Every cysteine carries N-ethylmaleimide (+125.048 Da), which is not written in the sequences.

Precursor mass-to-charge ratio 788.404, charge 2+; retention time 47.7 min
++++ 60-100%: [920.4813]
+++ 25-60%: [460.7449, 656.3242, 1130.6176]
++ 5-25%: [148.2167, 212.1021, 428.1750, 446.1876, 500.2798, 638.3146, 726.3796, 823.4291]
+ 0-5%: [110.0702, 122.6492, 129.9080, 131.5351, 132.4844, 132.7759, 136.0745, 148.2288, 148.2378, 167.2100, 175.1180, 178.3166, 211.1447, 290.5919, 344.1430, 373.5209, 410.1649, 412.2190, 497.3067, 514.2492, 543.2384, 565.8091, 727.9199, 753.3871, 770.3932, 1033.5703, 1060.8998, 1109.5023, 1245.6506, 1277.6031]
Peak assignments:
ion	m/z
y1	175.1180
y4	500.2798
y6	726.3796
y7	823.4291
y7^2	412.2190
y8	920.4813
y8^2	460.7449
y9	1033.5703
y10	1130.6176
y10^2	565.8091
y11	1245.6506
b5	446.1876
b6	543.2384
b7	656.3242
b8	753.3871
b3-H2O	212.1021
b5-H2O	428.1750
b7-H2O	638.3146
int. PL	211.1447
Peptide: GTATDPLPPPEPVER
Probability: 50%
Competing matches: GTATDPIPPPEPVER 50%

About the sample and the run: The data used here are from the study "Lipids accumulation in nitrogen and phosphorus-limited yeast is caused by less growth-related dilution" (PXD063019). The study's record names Yarrowia lipolytica and Rhodotorula toruloides. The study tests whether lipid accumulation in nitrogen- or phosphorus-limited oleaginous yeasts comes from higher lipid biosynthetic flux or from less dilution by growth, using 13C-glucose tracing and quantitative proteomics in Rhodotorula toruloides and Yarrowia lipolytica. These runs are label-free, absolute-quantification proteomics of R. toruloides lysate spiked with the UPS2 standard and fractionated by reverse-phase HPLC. The digest was prepared with trypsin. Tandem mass spectra were obtained by HCD.